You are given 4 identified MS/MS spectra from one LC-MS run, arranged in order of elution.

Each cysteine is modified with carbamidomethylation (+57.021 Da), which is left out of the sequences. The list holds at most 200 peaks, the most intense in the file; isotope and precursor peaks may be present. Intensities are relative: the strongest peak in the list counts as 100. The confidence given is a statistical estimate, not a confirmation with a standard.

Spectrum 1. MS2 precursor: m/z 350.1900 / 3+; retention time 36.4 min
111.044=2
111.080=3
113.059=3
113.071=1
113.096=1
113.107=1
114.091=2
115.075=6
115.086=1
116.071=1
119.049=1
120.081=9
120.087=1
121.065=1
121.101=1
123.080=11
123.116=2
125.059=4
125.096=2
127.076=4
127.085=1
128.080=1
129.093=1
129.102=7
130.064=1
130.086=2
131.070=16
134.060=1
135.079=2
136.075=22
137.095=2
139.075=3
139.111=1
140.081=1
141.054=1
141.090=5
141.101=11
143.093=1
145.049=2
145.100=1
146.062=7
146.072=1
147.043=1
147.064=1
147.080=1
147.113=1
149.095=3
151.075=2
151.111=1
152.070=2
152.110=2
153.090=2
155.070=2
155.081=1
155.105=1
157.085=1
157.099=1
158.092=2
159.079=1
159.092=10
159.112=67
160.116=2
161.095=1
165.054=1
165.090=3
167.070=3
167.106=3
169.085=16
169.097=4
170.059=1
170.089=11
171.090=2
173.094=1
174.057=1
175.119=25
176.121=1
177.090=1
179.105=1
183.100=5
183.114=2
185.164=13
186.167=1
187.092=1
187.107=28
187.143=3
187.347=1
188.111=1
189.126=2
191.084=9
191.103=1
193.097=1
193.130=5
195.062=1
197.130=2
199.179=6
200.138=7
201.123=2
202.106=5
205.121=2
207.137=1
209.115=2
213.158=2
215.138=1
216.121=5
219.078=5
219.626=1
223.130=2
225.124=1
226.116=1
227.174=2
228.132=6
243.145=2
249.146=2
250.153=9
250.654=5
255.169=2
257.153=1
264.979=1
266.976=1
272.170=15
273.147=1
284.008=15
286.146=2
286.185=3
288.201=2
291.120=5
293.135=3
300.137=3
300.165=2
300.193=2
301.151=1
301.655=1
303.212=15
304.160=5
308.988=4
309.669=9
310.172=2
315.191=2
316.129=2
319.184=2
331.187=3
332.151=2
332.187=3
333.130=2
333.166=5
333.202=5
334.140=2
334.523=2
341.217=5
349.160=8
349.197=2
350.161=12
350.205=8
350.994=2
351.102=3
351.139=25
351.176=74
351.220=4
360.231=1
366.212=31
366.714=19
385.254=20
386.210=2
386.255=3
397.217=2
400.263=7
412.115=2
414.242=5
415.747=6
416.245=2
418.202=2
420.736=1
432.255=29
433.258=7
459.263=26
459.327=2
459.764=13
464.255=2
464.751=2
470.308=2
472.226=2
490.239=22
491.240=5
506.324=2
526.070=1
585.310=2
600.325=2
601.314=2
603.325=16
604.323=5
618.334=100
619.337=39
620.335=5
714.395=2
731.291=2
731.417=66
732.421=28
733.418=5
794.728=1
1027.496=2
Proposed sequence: MSVIWEKGV, very likely, 90%
Mods: none
Precursor mass error: +5.6 ppm
Backbone bonds with an ion: 5 of 8
Assignments: 432.255 (y4), 618.334 (y5), 309.669 (y5²⁺), 731.417 (y6), 366.212 (y6²⁺), 415.747 (y7²⁺), 459.263 (y8²⁺), 157.099 (y2-H2O), 414.242 (y4-H2O), 600.325 (y5-H2O), 714.395 (y6-NH3), 300.137 (b3-H2O), 300.193 (int. SVI), 159.092 (imm W), 310.172 (y5²⁺ 13C), 366.714 (y6²⁺ 13C), 416.245 (y7²⁺ 13C), 433.258 (y4 13C), 459.764 (y8²⁺ 13C), 619.337 (y5 13C), 620.335 (y5 13C2), 732.421 (y6 13C), 733.418 (y6 13C2)

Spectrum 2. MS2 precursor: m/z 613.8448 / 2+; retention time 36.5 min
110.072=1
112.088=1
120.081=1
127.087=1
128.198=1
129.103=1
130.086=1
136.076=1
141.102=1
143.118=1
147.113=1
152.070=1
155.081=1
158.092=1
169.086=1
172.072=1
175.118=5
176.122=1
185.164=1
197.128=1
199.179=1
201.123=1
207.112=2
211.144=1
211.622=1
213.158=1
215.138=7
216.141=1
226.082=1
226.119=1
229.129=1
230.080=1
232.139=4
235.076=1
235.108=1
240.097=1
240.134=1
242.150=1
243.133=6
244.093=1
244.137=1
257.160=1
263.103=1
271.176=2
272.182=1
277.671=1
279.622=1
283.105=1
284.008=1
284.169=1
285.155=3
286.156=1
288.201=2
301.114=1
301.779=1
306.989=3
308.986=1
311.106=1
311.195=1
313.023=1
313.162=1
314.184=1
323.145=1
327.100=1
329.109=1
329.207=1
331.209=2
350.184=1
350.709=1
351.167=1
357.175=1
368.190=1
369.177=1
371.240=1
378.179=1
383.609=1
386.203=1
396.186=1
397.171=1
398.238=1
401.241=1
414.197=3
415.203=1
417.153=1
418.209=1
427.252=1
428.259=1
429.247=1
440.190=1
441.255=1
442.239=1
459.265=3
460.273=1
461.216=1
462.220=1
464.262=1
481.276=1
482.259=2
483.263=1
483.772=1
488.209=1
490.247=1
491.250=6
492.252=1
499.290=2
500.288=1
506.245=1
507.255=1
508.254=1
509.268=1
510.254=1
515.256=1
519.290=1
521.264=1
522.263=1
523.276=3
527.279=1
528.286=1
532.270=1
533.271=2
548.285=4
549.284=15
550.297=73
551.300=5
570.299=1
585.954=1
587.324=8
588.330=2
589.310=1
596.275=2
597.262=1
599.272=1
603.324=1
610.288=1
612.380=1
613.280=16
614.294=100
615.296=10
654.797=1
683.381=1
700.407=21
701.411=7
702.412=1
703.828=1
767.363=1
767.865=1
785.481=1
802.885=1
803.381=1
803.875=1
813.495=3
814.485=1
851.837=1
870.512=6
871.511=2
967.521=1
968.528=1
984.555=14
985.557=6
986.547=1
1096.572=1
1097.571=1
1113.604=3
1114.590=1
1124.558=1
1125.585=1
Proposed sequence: IENGIIQQVGR, near certain, 99%
Mods: none
Precursor mass error: -2.3 ppm
Backbone bonds with an ion: 10 of 10
Assignments: 175.118 (y1), 232.139 (y2), 331.209 (y3), 459.265 (y4), 587.324 (y5), 700.407 (y6), 350.709 (y6²⁺), 813.495 (y7), 870.512 (y8), 984.555 (y9), 1113.604 (y10), 243.133 (b2), 357.175 (b3), 414.197 (b4), 527.279 (b5), 158.092 (y1-NH3), 314.184 (y3-NH3), 441.255 (y4-H2O), 442.239 (y4-NH3), 570.299 (y5-NH3), 683.381 (y6-NH3), 967.521 (y9-NH3), 1096.572 (y10-NH3), 396.186 (b4-H2O), 397.171 (b4-NH3), 509.268 (b5-H2O), 510.254 (b5-NH3), 215.138 (a2), 386.203 (a4), 283.105 (int. ENG-H2O), 285.155 (int. NGI), 301.114 (int. ENG), 398.238 (int. NGII), 112.088 (imm R-NH3), 176.122 (y1 13C), 216.141 (a2 13C), 244.137 (b2 13C), 286.156 (int. NGI 13C), 415.203 (b4 13C), 460.273 (y4 13C), 528.286 (b5 13C), 588.330 (y5 13C), 701.411 (y6 13C), 702.412 (y6 13C2), 871.511 (y8 13C), 968.528 (y9-NH3 13C), 985.557 (y9 13C), 1097.571 (y10-NH3 13C)

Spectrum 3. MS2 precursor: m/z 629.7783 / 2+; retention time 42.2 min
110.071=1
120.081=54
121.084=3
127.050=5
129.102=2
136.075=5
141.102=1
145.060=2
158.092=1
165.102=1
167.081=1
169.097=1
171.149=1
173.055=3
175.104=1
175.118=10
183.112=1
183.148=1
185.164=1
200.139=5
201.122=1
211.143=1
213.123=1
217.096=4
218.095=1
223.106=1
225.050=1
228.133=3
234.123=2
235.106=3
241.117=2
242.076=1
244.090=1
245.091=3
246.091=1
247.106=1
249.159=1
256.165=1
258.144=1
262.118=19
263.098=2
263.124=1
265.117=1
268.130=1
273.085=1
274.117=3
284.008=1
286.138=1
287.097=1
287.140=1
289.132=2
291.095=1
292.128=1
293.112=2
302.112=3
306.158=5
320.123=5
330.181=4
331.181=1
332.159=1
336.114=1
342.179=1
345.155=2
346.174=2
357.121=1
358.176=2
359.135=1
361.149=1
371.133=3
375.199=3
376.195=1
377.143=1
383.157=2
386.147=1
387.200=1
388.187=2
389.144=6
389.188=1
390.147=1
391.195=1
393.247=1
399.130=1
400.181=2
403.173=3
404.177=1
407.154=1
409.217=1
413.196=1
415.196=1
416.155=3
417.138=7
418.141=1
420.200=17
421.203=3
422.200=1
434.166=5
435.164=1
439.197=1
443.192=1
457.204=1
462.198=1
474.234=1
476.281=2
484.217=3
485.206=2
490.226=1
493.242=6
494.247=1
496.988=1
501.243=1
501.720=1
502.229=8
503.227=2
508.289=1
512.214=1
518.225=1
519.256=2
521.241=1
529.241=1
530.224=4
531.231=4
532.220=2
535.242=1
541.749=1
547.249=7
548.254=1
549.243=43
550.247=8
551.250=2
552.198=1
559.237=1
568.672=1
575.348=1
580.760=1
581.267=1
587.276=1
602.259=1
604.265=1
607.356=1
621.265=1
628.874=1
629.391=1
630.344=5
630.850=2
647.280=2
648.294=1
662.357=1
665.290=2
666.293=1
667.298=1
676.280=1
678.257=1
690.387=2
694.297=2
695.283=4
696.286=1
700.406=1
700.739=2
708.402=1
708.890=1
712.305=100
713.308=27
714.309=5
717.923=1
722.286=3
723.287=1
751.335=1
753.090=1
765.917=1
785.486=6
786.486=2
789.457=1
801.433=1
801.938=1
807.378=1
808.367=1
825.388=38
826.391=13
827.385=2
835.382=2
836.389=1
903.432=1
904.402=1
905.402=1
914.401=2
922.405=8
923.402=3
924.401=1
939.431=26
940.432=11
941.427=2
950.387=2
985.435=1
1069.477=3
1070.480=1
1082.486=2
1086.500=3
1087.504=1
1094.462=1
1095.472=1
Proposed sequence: GDFNLYENMR, near certain, 99%
Mods: none
Precursor mass error: -2.2 ppm
Backbone bonds with an ion: 8 of 9
Assignments: 175.118 (y1), 306.158 (y2), 420.200 (y3), 549.243 (y4), 712.305 (y5), 825.388 (y6), 413.196 (y6²⁺), 939.431 (y7), 1086.500 (y8), 173.055 (b2), 320.123 (b3), 434.166 (b4), 547.249 (b5), 158.092 (y1-NH3), 289.132 (y2-NH3), 403.173 (y3-NH3), 531.231 (y4-H2O), 532.220 (y4-NH3), 694.297 (y5-H2O), 695.283 (y5-NH3), 807.378 (y6-H2O), 808.367 (y6-NH3), 922.405 (y7-NH3), 1069.477 (y8-NH3), 535.242 (y8-NH3²⁺), 302.112 (b3-H2O), 416.155 (b4-H2O), 417.138 (b4-NH3), 529.241 (b5-H2O), 530.224 (b5-NH3), 145.060 (a2), 292.128 (a3), 519.256 (a5), 621.265 (precursor-NH3²⁺), 200.139 (int. NL-CO), 218.095 (int. NM-CO), 228.133 (int. NL), 234.123 (int. FN-CO), 244.090 (int. EN), 246.091 (int. NM), 262.118 (int. FN), 265.117 (int. YE-CO), 293.112 (int. YE), 375.199 (int. FNL), 377.143 (int. DFN), 389.144 (int. YEN-H2O), 391.195 (int. NLY), 407.154 (int. YEN), 490.226 (int. DFNL), 120.081 (imm F), 136.075 (imm Y), 121.084 (imm F 13C), 263.124 (int. FN 13C), 390.147 (int. YEN-H2O 13C), 404.177 (y3-NH3 13C), 418.141 (b4-NH3 13C), 421.203 (y3 13C), 548.254 (b5 13C), 550.247 (y4 13C), 551.250 (y4 13C2), 696.286 (y5-NH3 13C), 713.308 (y5 13C), 714.309 (y5 13C2), 826.391 (y6 13C), 923.402 (y7-NH3 13C), 924.401 (y7-NH3 13C2), 940.432 (y7 13C), 1070.480 (y8-NH3 13C), 1087.504 (y8 13C)

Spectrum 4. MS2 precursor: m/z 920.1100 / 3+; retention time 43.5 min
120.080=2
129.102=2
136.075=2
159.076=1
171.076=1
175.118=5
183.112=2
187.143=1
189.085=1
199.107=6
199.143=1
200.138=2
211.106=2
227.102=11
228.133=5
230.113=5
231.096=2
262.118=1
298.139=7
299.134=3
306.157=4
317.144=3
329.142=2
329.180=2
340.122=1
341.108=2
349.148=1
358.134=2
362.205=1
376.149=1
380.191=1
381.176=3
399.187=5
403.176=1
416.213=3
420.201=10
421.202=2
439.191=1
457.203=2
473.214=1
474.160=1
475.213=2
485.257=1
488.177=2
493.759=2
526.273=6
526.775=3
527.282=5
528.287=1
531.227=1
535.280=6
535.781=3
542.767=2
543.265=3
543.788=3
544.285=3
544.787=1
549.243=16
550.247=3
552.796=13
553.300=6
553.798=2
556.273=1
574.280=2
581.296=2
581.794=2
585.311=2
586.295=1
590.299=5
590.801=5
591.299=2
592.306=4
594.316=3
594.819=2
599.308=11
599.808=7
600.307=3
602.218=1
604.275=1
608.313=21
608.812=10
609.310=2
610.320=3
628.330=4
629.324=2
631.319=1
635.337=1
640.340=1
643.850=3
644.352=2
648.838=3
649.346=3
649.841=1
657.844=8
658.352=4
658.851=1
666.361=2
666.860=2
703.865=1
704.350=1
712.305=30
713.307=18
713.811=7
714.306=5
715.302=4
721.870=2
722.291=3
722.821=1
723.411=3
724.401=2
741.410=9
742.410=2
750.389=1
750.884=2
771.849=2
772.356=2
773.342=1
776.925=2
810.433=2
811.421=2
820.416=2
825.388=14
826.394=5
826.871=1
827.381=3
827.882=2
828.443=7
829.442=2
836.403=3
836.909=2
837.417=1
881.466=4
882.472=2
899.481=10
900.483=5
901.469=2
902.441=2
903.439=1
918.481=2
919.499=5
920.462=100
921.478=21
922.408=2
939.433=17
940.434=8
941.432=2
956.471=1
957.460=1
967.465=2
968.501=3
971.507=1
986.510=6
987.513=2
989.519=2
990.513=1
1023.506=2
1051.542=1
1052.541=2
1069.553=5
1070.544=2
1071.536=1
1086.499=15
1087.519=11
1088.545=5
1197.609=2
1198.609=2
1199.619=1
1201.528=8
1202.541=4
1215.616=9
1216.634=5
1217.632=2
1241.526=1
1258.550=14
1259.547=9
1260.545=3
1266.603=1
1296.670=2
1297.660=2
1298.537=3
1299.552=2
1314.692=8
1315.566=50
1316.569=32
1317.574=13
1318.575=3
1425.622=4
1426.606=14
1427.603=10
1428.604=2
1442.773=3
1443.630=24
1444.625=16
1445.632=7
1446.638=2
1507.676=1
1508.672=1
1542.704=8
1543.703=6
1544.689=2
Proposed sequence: PEATKTISASTQVQGGDFNLYENMR at M+1, very likely, 90%
Mods: none
Backbone bonds with an ion: 22 of 24
Assignments: 175.118 (y1), 306.157 (y2), 420.201 (y3), 549.243 (y4), 712.305 (y5), 825.388 (y6), 939.433 (y7), 1086.499 (y8), 1201.528 (y9), 1258.550 (y10), 1315.566 (y11), 1443.630 (y12), 1542.704 (y13), 771.849 (y13²⁺), 227.102 (b2), 298.139 (b3), 399.187 (b4), 628.330 (b6), 741.410 (b7), 828.443 (b8), 899.481 (b9), 986.510 (b10), 493.759 (b10²⁺), 544.285 (b11²⁺), 1215.616 (b12), 608.313 (b12²⁺), 1314.692 (b13), 657.844 (b13²⁺), 721.870 (b14²⁺), 750.389 (b15²⁺), 836.403 (b17²⁺), 1023.506 (b20²⁺), 403.176 (y3-NH3), 531.227 (y4-H2O), 922.408 (y7-NH3), 1241.526 (y10-NH3), 1298.537 (y11-NH3), 1425.622 (y12-H2O), 1426.606 (y12-NH3), 826.871 (y14-H2O²⁺), 381.176 (b4-H2O), 610.320 (b6-H2O), 362.205 (b7-H2O²⁺), 810.433 (b8-H2O), 811.421 (b8-NH3), 881.466 (b9-H2O), 968.501 (b10-H2O), 1069.553 (b11-H2O), 535.280 (b11-H2O²⁺), 1197.609 (b12-H2O), 599.308 (b12-H2O²⁺), 1296.670 (b13-H2O), 1297.660 (b13-NH3), 648.838 (b13-H2O²⁺), 199.107 (a2), 159.076 (int. SA), 171.076 (int. ST-H2O), 189.085 (int. ST), 200.138 (int. QV-CO), 228.133 (int. QV), 230.113 (int. TQ), 262.118 (int. FN), 299.134 (int. STQ-H2O), 317.144 (int. STQ), 329.180 (int. TQV), 358.134 (int. QGGD), 416.213 (int. STQV), 120.080 (imm F), 136.075 (imm Y), 421.202 (y3 13C), 535.781 (b11-H2O²⁺ 13C), 544.787 (b11²⁺ 13C), 550.247 (y4 13C), 599.808 (b12-H2O²⁺ 13C), 600.307 (b12-H2O²⁺ 13C2), 608.812 (b12²⁺ 13C), 609.310 (b12²⁺ 13C2), 649.346 (b13-H2O²⁺ 13C), 658.352 (b13²⁺ 13C), 658.851 (b13²⁺ 13C2), 713.307 (y5 13C), 714.306 (y5 13C2), 742.410 (b7 13C), 750.884 (b15²⁺ 13C), 772.356 (y13²⁺ 13C), 826.394 (y6 13C), 829.442 (b8 13C), 836.909 (b17²⁺ 13C), 837.417 (b17²⁺ 13C2), 882.472 (b9-H2O 13C), 900.483 (b9 13C), 940.434 (y7 13C), 941.432 (y7 13C2), 987.513 (b10 13C), 1198.609 (b12-H2O 13C), 1199.619 (b12-H2O 13C2), 1202.541 (y9 13C), 1259.547 (y10 13C), 1260.545 (y10 13C2), 1316.569 (y11 13C), 1317.574 (y11 13C2), 1318.575 (y11 13C3), 1427.603 (y12-NH3 13C), 1428.604 (y12-NH3 13C2), 1444.625 (y12 13C), 1445.632 (y12 13C2), 1446.638 (y12 13C3), 1543.703 (y13 13C)

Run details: This one is from Homo sapiens. The spectra were recorded with HCD fragmentation.